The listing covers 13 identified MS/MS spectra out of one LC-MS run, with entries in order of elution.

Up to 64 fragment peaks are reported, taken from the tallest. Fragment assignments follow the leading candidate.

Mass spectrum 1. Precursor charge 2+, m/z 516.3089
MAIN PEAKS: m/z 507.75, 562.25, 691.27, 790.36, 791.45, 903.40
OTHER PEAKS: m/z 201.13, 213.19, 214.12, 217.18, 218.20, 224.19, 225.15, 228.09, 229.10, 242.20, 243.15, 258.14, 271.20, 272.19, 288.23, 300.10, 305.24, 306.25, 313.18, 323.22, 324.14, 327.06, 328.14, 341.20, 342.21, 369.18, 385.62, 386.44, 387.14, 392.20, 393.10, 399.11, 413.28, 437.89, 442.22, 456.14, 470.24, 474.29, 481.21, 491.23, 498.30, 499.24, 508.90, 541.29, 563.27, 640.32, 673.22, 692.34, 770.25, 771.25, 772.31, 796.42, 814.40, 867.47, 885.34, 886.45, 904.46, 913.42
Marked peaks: 218.20 -> y2 +AK | 305.24 -> y3 +S | 392.20 -> y4 +S | 491.23 -> y5 +V | 562.25 -> y6 +A | 691.27 -> y7 +E | 790.36 -> y8 +V | 903.40 -> y9 +L | 242.20 -> b2 +KL | 341.20 -> b3 +V | 470.24 -> b4 +E | 541.29 -> b5 +A | 271.20 -> b5^2+ | 640.32 -> b6 +V | 814.40 -> b8 +SS | 201.13 -> y2-NH3 | 474.29 -> y5-NH3 | 673.22 -> y7-H2O | 772.31 -> y8-H2O | 224.19 -> b2-H2O | 225.15 -> b2-NH3 | 323.22 -> b3-H2O | 796.42 -> b8-H2O | 867.47 -> b9-H2O | 313.18 -> a3 | 442.22 -> a4 | 507.75 -> prec-H2O^2+ | 393.10 -> y4 M+1 | 563.27 -> y6 M+1 | 692.34 -> y7 M+1 | 791.45 -> y8 M+1 | 904.46 -> y9 M+1
Interpretation: KLVEAVSSAK, probability 99%
PTMs: none; Molecular formula: C45H82N12O15; Monoisotopic mass: 1030.6023 Da; Explained intensity: 75%; Cleavages seen: 8 of 9; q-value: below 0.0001; Protein's organism: Bacillus subtilis; Residues whose order the peaks leave open: A9-K10

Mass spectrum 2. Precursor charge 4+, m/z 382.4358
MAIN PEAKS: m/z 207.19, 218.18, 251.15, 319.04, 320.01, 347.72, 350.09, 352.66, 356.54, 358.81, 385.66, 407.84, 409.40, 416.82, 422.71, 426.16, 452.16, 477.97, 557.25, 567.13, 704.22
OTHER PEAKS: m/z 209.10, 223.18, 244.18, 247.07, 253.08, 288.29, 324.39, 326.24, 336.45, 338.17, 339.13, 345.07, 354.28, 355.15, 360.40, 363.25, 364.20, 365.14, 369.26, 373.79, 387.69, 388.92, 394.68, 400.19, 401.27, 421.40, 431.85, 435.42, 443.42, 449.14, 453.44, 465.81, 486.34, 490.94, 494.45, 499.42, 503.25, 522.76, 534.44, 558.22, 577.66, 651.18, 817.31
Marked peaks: 218.18 -> y2 +AK | 452.16 -> y4 +AY | 567.13 -> y5 +D | 704.22 -> y6 +H | 352.66 -> y6^2+ | 817.31 -> y7 +L | 409.40 -> y7^2+ | 477.97 -> y8^2+ +H | 534.44 -> y9^2+ +I | 356.54 -> y9^3+ | 577.66 -> y10^2+ +S | 385.66 -> y10^3+ | 345.07 -> a3
Interpretation: NEESIHLHDAYAK, probability 99%
PTMs: none; Molecular formula: C66H99N19O23; Monoisotopic mass: 1525.7161 Da; Explained intensity: 32%; Cleavages seen: 8 of 12; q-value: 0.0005; Protein's organism: Bacillus subtilis; Residues whose order the peaks leave open: N1-E3, A10-Y11, A12-K13

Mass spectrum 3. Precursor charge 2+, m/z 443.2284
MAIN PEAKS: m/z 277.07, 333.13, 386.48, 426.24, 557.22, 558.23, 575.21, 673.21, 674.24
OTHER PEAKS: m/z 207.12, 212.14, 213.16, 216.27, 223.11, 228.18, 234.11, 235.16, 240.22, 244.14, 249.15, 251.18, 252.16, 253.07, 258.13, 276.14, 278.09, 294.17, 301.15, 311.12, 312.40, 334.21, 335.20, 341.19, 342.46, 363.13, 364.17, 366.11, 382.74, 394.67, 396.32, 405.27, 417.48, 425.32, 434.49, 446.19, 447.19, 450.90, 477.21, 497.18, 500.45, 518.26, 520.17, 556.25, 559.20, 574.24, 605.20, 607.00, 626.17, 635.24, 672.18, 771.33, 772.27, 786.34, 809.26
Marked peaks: 276.14 -> y2 +EK | 635.24 -> y5 +DML | 772.27 -> y6 +H | 386.48 -> y6^2+ | 251.18 -> b2 +LH | 366.11 -> b3 +D | 497.18 -> b4 +M | 249.15 -> b4^2+ | 258.13 -> y2-H2O | 223.11 -> a2 | 434.49 -> prec-H2O^2+
Interpretation: LHDMLEK, probability 98%
PTMs: none; Molecular formula: C38H64N10O12S; Monoisotopic mass: 884.4426 Da; Explained intensity: 26%; Cleavages seen: 5 of 6; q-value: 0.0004; Protein's organism: Bacillus subtilis; Residues whose order the peaks leave open: E6-K7

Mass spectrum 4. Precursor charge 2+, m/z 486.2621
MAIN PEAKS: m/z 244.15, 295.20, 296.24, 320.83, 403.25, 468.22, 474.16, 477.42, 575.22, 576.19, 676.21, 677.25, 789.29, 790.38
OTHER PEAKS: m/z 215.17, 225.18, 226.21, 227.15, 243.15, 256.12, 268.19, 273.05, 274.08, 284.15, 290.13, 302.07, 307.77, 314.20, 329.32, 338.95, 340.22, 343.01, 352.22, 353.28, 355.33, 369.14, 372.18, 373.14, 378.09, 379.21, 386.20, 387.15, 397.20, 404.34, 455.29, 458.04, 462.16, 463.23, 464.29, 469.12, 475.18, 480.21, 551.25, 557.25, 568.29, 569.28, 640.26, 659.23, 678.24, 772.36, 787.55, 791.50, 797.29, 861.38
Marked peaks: 290.13 -> y2 +DR | 403.25 -> y3 +L | 474.16 -> y4 +A | 575.22 -> y5 +T | 676.21 -> y6 +T | 789.29 -> y7 +L | 397.20 -> b4 | 569.28 -> b6 +TA | 797.29 -> b8 +LD | 273.05 -> y2-NH3 | 557.25 -> y5-H2O | 659.23 -> y6-NH3 | 772.36 -> y7-NH3 | 379.21 -> b4-H2O | 480.21 -> b5-H2O | 551.25 -> b6-H2O | 268.19 -> a3 | 369.14 -> a4 | 386.20 -> y3-NH3 or y7-H2O^2+ | 477.42 -> prec-H2O^2+ | 404.34 -> y3 M+1 | 475.18 -> y4 M+1 | 576.19 -> y5 M+1
Interpretation: [-17.0265]-QALTTALDR, probability 99%
PTMs: cyclisation to pyroglutamate on the N-terminus; Molecular formula: C41H70N12O15; Monoisotopic mass: 970.5084 Da; Explained intensity: 47%; Cleavages seen: 7 of 8; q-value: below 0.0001; Protein's organism: Bacillus subtilis; Residues whose order the peaks leave open: Q1-A2

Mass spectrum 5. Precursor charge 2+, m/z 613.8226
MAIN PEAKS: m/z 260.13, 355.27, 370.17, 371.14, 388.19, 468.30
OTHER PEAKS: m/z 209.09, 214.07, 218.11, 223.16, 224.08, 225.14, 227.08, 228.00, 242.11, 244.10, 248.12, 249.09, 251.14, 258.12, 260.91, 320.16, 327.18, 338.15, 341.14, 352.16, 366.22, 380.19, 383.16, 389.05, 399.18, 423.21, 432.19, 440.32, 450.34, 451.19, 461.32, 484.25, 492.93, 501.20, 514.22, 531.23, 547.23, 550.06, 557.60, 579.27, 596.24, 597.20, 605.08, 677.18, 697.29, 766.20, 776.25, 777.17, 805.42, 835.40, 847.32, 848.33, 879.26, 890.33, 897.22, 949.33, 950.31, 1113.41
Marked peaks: 260.13 -> y2 +IK | 461.32 -> y4 +SN | 677.18 -> y6 +SE | 776.25 -> y7 +V | 847.32 -> y8 +A | 380.19 -> b3 +[+42.0106]-SLH | 451.19 -> b4 +A | 766.20 -> b7 +VSE | 242.11 -> y2-H2O | 225.14 -> b2-H2O | 835.40 -> b8-H2O | 949.33 -> b9-H2O | 950.31 -> b9-NH3 | 352.16 -> a3 | 423.21 -> a4 | 848.33 -> y8 M+1
Interpretation: [+42.0106]-SLHAVSESNIK, probability 99%
PTMs: acetylation on the N-terminus; Molecular formula: C52H87N15O19; Monoisotopic mass: 1225.6303 Da; Explained intensity: 21%; Cleavages seen: 5 of 10; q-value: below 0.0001; Protein's organism: Bacillus subtilis; Residues whose order the peaks leave open: S1-H3, S6-E7, S8-N9, I10-K11

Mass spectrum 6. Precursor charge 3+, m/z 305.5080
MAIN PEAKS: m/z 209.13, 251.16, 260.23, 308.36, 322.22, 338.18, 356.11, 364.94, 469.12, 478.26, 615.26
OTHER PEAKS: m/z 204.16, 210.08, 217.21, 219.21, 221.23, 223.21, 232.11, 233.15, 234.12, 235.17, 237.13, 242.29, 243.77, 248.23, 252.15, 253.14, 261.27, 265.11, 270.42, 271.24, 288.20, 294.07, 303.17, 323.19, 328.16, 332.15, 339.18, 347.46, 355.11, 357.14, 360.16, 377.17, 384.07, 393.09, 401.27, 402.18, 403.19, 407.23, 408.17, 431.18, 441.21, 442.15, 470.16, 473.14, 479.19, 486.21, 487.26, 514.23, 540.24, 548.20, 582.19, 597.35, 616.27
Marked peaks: 260.23 -> y2 +LK | 407.23 -> y3 +F | 478.26 -> y4 +A | 615.26 -> y5 +H | 308.36 -> y5^2+ | 364.94 -> y6^2+ +L | 243.77 -> y6^3+ | 219.21 -> b4^2+ | 408.17 -> y3 M+1 | 479.19 -> y4 M+1 | 616.27 -> y5 M+1
Interpretation: DALHAFLK, probability 95%
PTMs: none; Molecular formula: C43H67N11O11; Monoisotopic mass: 913.5022 Da; Explained intensity: 37%; Cleavages seen: 5 of 7; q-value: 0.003; Protein's organism: Bacillus subtilis; Residues whose order the peaks leave open: D1-A2, L7-K8

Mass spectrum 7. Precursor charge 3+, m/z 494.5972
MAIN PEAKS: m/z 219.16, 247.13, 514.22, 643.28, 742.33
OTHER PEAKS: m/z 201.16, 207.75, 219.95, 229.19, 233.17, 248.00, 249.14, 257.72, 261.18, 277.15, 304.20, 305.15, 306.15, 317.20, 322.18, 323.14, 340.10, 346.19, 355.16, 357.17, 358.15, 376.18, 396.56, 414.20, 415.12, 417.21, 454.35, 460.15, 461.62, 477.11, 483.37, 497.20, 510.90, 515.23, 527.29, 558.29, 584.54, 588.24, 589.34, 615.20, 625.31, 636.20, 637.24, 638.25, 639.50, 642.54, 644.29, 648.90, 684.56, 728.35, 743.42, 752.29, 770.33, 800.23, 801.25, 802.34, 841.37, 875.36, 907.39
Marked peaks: 414.20 -> y4 | 770.33 -> y7 +NEI | 907.39 -> y8 +H | 454.35 -> y8^2+ | 510.90 -> y9^2+ +I | 584.54 -> y10^2+ +F | 648.90 -> y11^2+ +E | 684.56 -> y12^2+ +A | 415.12 -> y4 M+1
Interpretation: NAEFIHNEIPGIK, probability 90%
PTMs: none; Molecular formula: C67H104N18O20; Monoisotopic mass: 1480.7674 Da; Explained intensity: 9%; Cleavages seen: 7 of 12; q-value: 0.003; Protein's organism: Bacillus subtilis; Residues whose order the peaks leave open: N7-I9, P10-K13

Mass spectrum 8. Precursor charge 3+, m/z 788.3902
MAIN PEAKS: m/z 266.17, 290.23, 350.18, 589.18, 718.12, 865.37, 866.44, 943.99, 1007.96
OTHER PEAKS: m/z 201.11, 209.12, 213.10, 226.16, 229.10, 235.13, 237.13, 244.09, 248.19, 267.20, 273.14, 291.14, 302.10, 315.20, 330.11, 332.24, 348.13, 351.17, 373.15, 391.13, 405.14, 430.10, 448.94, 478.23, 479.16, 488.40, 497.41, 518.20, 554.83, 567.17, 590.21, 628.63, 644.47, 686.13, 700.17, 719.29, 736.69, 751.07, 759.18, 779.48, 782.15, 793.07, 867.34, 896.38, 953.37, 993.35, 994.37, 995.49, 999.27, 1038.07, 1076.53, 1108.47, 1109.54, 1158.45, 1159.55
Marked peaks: 290.23 -> y2 +DR | 405.14 -> y3 +D | 518.20 -> y4 +L | 589.18 -> y5 +A | 718.12 -> y6 +E | 865.37 -> y7 +F | 993.35 -> y8 +K | 793.07 -> y13^2+ | 567.17 -> y14^3+ +D | 1007.96 -> y17^2+ +KGE | 213.10 -> b2 +LV | 350.18 -> b3 +H | 478.23 -> b4 +K | 779.48 -> b7 +GED | 273.14 -> y2-NH3 | 700.17 -> y6-H2O | 497.41 -> b9^2+ or y8^2+ | 554.83 -> b10^2+ or y9^2+ | 628.63 -> y10^2+ or b11^2+ | 1108.47 -> y9 or b10 | 351.17 -> b3 M+1 | 590.21 -> y5 M+1 | 719.29 -> y6 M+1 | 866.44 -> y7 M+1
Interpretation: LVHKGEDLTDFDKFEALDDR, probability 99%
PTMs: none; Molecular formula: C104H159N27O36; Monoisotopic mass: 2362.1441 Da; Explained intensity: 60%; Cleavages seen: 12 of 19; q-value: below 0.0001; Protein's organism: Bacillus subtilis; Residues whose order the peaks leave open: L1-V2, G5-E6, L8-D12, D19-R20

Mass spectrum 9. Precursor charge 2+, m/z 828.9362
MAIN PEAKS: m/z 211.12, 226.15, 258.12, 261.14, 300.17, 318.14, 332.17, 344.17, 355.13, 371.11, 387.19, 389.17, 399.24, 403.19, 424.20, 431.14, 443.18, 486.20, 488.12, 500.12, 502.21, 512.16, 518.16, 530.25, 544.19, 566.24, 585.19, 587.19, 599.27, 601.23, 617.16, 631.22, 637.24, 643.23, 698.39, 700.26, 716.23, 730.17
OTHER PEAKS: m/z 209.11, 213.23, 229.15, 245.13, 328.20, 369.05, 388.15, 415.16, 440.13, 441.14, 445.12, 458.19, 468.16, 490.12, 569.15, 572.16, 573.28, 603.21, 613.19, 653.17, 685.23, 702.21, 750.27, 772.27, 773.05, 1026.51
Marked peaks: 261.14 -> y2 +NK | 332.17 -> y3 +A | 403.19 -> y4 +A | 566.24 -> y5 +Y | 637.24 -> y6 +A | 750.27 -> y7 +L | 1026.51 -> y9 +YL | 211.12 -> b2 +LP | 468.16 -> b5 +AGE | 631.22 -> b6 +Y | 613.19 -> b6-H2O | 440.13 -> a5 | 603.21 -> a6
Interpretation: LPAGEYYLLAYAANK, probability 90%
PTMs: none; Molecular formula: C79H117N17O22; Monoisotopic mass: 1655.8559 Da; Explained intensity: 17%; Cleavages seen: 9 of 14; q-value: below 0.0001; Protein's organism: Bacillus subtilis; Residues whose order the peaks leave open: L1-P2, A3-E5, Y7-L8, N14-K15

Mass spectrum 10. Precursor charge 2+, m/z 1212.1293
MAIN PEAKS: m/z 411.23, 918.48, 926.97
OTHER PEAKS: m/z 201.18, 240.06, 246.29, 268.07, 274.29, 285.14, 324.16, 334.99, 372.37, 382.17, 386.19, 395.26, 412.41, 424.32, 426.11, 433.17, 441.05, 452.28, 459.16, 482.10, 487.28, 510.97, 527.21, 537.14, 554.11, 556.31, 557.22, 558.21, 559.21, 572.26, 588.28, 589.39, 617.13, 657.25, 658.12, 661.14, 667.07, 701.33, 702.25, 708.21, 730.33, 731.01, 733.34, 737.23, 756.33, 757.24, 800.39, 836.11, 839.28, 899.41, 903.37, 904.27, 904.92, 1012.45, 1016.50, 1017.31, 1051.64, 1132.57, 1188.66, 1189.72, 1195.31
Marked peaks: 274.29 -> y2 +VR | 411.23 -> y3 +H | 558.21 -> y4 +F | 657.25 -> y5 +V | 756.33 -> y6 +V | 903.37 -> y7 +F | 1016.50 -> y8 +L | 1188.66 -> y10 +GD | 926.97 -> y18^2+ | 386.19 -> b4 | 572.26 -> b6 +GE | 839.28 -> b9 +PGI | 240.06 -> b3-H2O | 426.11 -> b5-NH3 | 554.11 -> b6-H2O | 708.21 -> b8-H2O | 412.41 -> y3 M+1 | 658.12 -> y5 M+1 | 757.24 -> y6 M+1 | 1017.31 -> y8 M+1 | 1189.72 -> y10 M+1
Interpretation: LSGQGEPGINGGPAGDLFVVFHVR, probability 99%
PTMs: none; Molecular formula: C109H167N31O32; Monoisotopic mass: 2422.2393 Da; Explained intensity: 48%; Cleavages seen: 11 of 23; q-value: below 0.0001; Protein's organism: Bacillus subtilis; Residues whose order the peaks leave open: L1-Q4, G5-E6, P7-I9, N10-A14, G15-D16, V23-R24

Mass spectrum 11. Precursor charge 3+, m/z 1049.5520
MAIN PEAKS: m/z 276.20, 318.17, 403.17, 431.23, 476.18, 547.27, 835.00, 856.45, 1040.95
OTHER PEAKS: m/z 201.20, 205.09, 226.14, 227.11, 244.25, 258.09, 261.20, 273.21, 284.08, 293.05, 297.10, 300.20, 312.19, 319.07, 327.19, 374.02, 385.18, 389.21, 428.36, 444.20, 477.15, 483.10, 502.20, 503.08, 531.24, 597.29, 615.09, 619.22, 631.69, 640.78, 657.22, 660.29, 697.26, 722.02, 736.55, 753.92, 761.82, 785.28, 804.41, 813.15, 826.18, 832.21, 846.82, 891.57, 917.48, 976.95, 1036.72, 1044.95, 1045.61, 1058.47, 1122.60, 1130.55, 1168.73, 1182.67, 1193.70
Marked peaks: 312.19 -> y2 +HR | 785.28 -> y7 | 856.45 -> y8 +A | 619.22 -> y12^2+ | 1193.70 -> y24^2+ | 444.20 -> b5 | 1058.47 -> b11 | 1122.60 -> y11-NH3 | 327.19 -> b4-H2O | 483.10 -> b6-H2O | 1044.95 -> y21^2+ or b22-H2O^2+
Interpretation: GESAVGLM[+15.9949]ALIPQAADALSVPVIAAGGMIDHR, probability 90%
PTMs: oxidation on M8; Molecular formula: C136H228N38O43S2; Monoisotopic mass: 3145.6264 Da; Explained intensity: 15%; Cleavages seen: 7 of 31; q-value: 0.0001; Protein's organism: Bacillus subtilis; Residues whose order the peaks leave open: G1-V5, G6-M8, A9-I11, P12-V20, P21-A24, G26-D30, H31-R32

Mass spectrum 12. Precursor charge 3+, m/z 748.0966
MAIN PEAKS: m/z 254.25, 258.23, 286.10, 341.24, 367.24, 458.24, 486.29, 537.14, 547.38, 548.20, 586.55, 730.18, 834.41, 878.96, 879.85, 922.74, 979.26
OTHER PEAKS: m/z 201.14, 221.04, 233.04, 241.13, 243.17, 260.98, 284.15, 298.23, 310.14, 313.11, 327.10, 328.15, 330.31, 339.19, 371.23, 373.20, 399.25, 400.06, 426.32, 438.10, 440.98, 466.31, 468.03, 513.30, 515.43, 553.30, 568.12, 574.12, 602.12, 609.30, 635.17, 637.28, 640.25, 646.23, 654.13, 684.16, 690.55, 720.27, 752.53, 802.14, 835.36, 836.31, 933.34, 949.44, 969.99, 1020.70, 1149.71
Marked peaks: 310.14 -> y2 +YK | 1149.71 -> y10 | 752.53 -> y14^2+ | 802.14 -> y15^2+ +V | 878.96 -> y17^2+ +PG | 586.55 -> y17^3+ | 922.74 -> y18^2+ +S | 979.26 -> y19^2+ +L | 286.10 -> b3 +DGL | 399.25 -> b4 +L | 486.29 -> b5 +S | 547.38 -> b12^2+ | 834.41 -> b9-H2O | 258.23 -> a3 | 371.23 -> a4 | 835.36 -> b9-H2O M+1
Interpretation: DGLLSPGVLVAAAELGIKDIYK, probability 90%
PTMs: none; Molecular formula: C103H172N24O31; Monoisotopic mass: 2241.2620 Da; Explained intensity: 43%; Cleavages seen: 7 of 21; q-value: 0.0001; Protein's organism: Bacillus subtilis; Residues whose order the peaks leave open: D1-L3, P6-G7, L9-A12, A13-I20, Y21-K22

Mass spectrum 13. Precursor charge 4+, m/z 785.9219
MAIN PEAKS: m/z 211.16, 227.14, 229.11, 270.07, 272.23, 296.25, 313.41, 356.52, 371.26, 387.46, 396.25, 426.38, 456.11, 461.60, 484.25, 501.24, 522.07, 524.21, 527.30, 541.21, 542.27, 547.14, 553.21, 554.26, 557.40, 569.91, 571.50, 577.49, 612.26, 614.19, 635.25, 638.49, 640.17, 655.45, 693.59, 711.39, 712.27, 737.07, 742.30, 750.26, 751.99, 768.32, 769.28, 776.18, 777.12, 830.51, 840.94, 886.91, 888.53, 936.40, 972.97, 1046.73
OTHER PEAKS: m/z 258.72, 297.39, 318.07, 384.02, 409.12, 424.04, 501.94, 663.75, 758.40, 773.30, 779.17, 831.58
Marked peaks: 501.24 -> y4 | 614.19 -> y5 +L | 711.39 -> y6 +P | 356.52 -> y6^2+ | 773.30 -> y14^2+ | 830.51 -> y15^2+ +D | 554.26 -> y15^3+ | 886.91 -> y16^2+ +I | 972.97 -> y18^2+ +TA | 1046.73 -> y19^2+ +F | 542.27 -> b5 | 524.21 -> b5-H2O | 712.27 -> y6 M+1
Interpretation: LTVLDAASYDFTAIDDSVKGYLAPLVLNR, probability 90%
PTMs: none; Molecular formula: C143H226N34O45; Monoisotopic mass: 3139.6441 Da; Explained intensity: 28%; Cleavages seen: 9 of 28; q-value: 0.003; Protein's organism: Bacillus subtilis; Residues whose order the peaks leave open: L1-D5, A6-D10, T12-A13, D16-A23, V26-R29

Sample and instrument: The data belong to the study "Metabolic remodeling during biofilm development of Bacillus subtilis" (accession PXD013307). This sample is of Bacillus subtilis subsp. subtilis NCIB 3610 = ATCC 6051 = DSM 10 origin. Conditions of this sample: strain: NCIB 3610; material: pellicle biofilm cells; time: 32 h. The enzyme used for digestion was trypsin. Acquired with HCD fragmentation. Low-resolution MS/MS; allow 0.5 m/z on fragment masses.